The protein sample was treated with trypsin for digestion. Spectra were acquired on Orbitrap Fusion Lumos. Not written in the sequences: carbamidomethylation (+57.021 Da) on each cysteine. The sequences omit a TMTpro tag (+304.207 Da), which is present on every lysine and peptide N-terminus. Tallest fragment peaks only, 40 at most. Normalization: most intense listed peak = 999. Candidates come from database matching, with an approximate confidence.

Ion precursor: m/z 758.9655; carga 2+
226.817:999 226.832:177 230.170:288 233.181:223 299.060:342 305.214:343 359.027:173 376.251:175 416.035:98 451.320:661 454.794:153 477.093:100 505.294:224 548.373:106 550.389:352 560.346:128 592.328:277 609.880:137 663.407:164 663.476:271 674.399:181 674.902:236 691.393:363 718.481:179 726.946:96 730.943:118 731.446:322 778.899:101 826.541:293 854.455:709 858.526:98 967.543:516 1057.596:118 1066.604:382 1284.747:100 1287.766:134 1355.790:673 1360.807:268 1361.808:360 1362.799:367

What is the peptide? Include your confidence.
AESVYLVK (very strong)

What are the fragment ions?
305.214  whole tag
376.251  b1
451.320  y1
454.794  y5-NH3²⁺
505.294  b2
550.389  y2
592.328  b3
663.476  y3
691.393  b4
826.541  y4
854.455  b5
967.543  b6
1066.604  b7

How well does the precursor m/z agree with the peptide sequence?
Error in ppm: +0.4 (calculated m/z 758.9652).

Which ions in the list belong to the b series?
b1, b2, b3, b4, b5, b6 and b7.

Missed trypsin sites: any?
None were missed.